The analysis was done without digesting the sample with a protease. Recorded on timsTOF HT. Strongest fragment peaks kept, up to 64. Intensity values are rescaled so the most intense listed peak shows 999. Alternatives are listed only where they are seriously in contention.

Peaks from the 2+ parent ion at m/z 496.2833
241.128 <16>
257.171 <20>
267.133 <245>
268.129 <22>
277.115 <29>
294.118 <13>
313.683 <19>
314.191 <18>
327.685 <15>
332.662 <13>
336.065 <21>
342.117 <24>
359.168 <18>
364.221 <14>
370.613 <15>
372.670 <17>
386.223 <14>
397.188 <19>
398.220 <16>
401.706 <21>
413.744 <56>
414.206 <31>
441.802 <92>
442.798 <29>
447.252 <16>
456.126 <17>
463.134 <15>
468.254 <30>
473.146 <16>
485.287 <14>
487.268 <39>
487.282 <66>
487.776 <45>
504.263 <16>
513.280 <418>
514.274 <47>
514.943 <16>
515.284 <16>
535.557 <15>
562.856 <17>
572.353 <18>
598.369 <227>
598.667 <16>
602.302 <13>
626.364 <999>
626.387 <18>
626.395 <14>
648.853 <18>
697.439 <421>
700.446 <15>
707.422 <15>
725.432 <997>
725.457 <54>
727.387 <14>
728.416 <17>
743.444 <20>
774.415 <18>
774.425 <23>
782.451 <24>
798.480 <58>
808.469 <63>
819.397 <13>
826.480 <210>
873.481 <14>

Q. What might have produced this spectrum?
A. RGAEVLVTF 0.99

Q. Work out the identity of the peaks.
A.
b6: 626.364
b7: 725.432
a7: 697.439
b5: 513.280
y2: 267.133
a6: 598.369
b8: 826.480
precursor-H2O²⁺: 487.282
b8-H2O: 808.469
a8: 798.480
b8²⁺: 413.744
precursor-NH3²⁺: 487.776
b4: 414.206
a3: 257.171
b4-NH3: 397.188
b6²⁺: 313.683
b7-H2O: 707.422
a5: 485.287

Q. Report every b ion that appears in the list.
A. b4, b5, b6, b7 and b8.

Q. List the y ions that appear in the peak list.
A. y2.

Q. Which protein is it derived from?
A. Polycomb protein SCMH1 (Scmh1, Q8K214), residues 193 to 201.

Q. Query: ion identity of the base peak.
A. The m/z 626.364 peak is b6, meaning the first 6 residues (RGAEVL), charge 1+.